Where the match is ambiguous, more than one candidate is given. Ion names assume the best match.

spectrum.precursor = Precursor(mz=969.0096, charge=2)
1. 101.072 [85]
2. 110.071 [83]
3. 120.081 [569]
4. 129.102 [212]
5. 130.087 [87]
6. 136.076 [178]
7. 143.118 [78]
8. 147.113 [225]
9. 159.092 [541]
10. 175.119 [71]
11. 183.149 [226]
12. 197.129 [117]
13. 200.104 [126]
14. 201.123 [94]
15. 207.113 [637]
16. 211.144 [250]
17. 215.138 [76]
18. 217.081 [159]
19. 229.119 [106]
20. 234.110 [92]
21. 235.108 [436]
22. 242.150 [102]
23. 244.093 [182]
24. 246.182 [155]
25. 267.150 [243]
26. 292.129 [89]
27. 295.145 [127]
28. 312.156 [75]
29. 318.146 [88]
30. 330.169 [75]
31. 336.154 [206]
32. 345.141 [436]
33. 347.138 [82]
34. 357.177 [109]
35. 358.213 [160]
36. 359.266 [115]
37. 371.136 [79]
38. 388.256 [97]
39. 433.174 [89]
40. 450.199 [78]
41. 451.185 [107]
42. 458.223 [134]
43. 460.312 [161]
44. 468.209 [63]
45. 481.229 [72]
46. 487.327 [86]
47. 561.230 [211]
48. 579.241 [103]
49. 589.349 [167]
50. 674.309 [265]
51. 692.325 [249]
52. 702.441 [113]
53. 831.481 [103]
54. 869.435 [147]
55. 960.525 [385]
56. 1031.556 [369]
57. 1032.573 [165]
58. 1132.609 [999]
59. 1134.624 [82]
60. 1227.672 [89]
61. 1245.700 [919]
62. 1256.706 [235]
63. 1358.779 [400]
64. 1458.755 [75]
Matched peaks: no assignments
Candidates: no confident match

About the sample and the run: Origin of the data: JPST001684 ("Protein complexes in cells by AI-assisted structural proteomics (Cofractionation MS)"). Sample source (organism): Bacillus subtilis subsp. subtilis str. 168. Proteolysis: trypsin. What were the spectra measured on? Q Exactive.